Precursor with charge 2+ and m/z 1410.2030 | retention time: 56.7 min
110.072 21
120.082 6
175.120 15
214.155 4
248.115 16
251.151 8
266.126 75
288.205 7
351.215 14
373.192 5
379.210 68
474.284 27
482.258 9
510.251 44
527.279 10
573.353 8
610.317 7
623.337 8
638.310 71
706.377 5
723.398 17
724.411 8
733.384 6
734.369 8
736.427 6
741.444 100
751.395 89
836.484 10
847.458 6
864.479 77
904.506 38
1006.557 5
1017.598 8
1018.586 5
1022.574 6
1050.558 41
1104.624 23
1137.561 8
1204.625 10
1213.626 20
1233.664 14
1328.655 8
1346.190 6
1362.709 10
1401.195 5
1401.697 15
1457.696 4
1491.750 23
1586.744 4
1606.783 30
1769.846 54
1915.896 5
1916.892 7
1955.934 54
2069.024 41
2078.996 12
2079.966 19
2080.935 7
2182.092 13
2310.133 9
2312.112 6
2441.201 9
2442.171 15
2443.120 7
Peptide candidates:
- GAHLMQILWYDEEESLYPAVWLR (prob. 0.99)
Mods: none
Calculated mass: 2818.3789 Da
Matched intensity: 88%
Bond coverage: 19 of 22
Precursor neutral mass: 2818.391 Da
Order taken from the database: G1-H3, P18-A19
Assigned peaks: imm H at 110.072, y1 at 175.120, b3-H2O at 248.115, int HL at 251.151, b3 at 266.126, y2 at 288.205, a4 at 351.215, int LMQ at 373.192, b4 at 379.210, y3 at 474.284, a5 at 482.258, b5 at 510.251, y4 at 573.353, a6 at 610.317, b6 at 638.310, a7 at 723.398, y6-NH3 at 724.411, b7-H2O at 733.384, b7-NH3 at 734.369, y6 at 741.444, b7 at 751.395, a8 at 836.484, b8-NH3 at 847.458, b8 at 864.479, y7 at 904.506, y8 at 1017.598, b9 at 1050.558, y9 at 1104.624, b10 at 1213.626, y10 at 1233.664, b11 at 1328.655, y11 at 1362.709, parent-H2O++ at 1401.195, parent-NH3++ at 1401.697, b12 at 1457.696, y12 at 1491.750, b13 at 1586.744, y13 at 1606.783, y14 at 1769.846, b16 at 1915.896, b16 iso1 at 1916.892, y15 at 1955.934, y16 at 2069.024, y17 at 2182.092, y19 at 2441.201

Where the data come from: Species: Homo sapiens. Dissociation method: HCD.